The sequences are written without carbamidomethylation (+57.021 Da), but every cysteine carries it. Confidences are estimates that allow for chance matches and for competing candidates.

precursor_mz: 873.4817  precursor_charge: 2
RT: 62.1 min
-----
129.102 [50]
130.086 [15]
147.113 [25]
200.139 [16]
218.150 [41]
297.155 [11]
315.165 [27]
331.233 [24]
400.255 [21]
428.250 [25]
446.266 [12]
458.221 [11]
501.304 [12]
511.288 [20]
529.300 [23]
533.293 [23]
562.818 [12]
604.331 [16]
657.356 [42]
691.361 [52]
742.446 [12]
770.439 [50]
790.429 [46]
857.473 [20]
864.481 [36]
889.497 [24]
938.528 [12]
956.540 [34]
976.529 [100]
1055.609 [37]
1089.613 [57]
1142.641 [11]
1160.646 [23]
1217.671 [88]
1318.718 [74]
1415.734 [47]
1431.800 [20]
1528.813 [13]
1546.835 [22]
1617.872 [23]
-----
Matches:
1) KADLTGAISVVSASDIAK (near certain)
Molecular formula: C75H132N20O27
Backbone bonds with an ion: 16 of 17
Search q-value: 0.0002
From protein: TonB-dependent outer membrane receptor (PBR_2400, D8DUK7)
Location: 100-117
Neutral mass: 1744.949 Da
Labelled peaks: 129.10 = y1-H2O+, 130.09 = y1-NH3+, 147.11 = y1+, 200.14 = b2+, 218.15 = y2+, 297.16 = b3-H2O+, 315.17 = b3+, 331.23 = y3+, 400.26 = a4+, 428.25 = b4+, 501.30 = a5+, 511.29 = b5-H2O+, 529.30 = b5+, 533.29 = y5+, 562.82 = b12-H2O++, 604.33 = y6+, 657.36 = b7+, 691.36 = y7+, 742.45 = a8+, 770.44 = b8+, 790.43 = y8+, 857.47 = b9+, 864.48 = precursor-H2O++, 889.50 = y9+, 938.53 = b10-H2O+, 956.54 = b10+, 976.53 = y10+, 1055.61 = b11+, 1089.61 = y11+, 1142.64 = b12+, 1160.65 = y12+, 1217.67 = y13+, 1318.72 = y14+, 1415.73 = b15+, 1431.80 = y15+, 1528.81 = b16+, 1546.84 = y16+, 1617.87 = y17+

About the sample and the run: The sample was sourced from Segatella baroniae B14. Prevotella bryantii B14 was grown anaerobically with or without monensin (ethanol vehicle control) and sampled over 72 h for label-free proteomics. The design compares monensin-treated and control cultures across time points, with triplicate cultures. Sample conditions: strain: B14; material: cells; medium: M2-B. Digestion protease: trypsin. Fragmentation: HCD; instrument: Q Exactive HF.